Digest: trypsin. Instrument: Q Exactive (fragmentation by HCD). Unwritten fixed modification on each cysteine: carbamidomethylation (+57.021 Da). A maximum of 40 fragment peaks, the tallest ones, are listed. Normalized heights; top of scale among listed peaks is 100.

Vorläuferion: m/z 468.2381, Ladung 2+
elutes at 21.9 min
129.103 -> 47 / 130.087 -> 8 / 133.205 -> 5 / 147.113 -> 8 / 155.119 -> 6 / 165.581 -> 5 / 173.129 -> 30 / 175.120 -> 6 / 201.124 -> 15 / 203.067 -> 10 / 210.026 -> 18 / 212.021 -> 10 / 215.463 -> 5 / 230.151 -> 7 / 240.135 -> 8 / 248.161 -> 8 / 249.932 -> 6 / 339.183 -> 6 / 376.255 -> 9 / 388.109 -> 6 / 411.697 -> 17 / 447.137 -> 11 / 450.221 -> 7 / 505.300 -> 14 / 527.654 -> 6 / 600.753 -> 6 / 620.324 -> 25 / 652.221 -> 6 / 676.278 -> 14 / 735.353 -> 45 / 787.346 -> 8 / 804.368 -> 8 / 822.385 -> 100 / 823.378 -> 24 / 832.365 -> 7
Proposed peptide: LSDDEKTK, probability 99%
Mods: none
Intensity explained: 69%
Bond coverage: 7 of 7
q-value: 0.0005
Fragment assignments:
129.103 -> 47 (y1-H2O) / 130.087 -> 8 (y1-NH3) / 133.205 -> 5 (unassigned) / 147.113 -> 8 (y1) / 155.119 -> 6 (unassigned) / 165.581 -> 5 (unassigned) / 173.129 -> 30 (a2) / 175.120 -> 6 (unassigned) / 201.124 -> 15 (b2) / 203.067 -> 10 (int(SD)) / 210.026 -> 18 (unassigned) / 212.021 -> 10 (unassigned) / 215.463 -> 5 (unassigned) / 230.151 -> 7 (y2-H2O) / 240.135 -> 8 (unassigned) / 248.161 -> 8 (y2) / 249.932 -> 6 (unassigned) / 339.183 -> 6 (unassigned) / 376.255 -> 9 (y3) / 388.109 -> 6 (unassigned) / 411.697 -> 17 (y7²⁺) / 447.137 -> 11 (int(SDDE)) / 450.221 -> 7 (unassigned) / 505.300 -> 14 (y4) / 527.654 -> 6 (unassigned) / 600.753 -> 6 (unassigned) / 620.324 -> 25 (y5) / 652.221 -> 6 (unassigned) / 676.278 -> 14 (unassigned) / 735.353 -> 45 (y6) / 787.346 -> 8 (unassigned) / 804.368 -> 8 (y7-H2O) / 822.385 -> 100 (y7) / 823.378 -> 24 (unassigned) / 832.365 -> 7 (unassigned)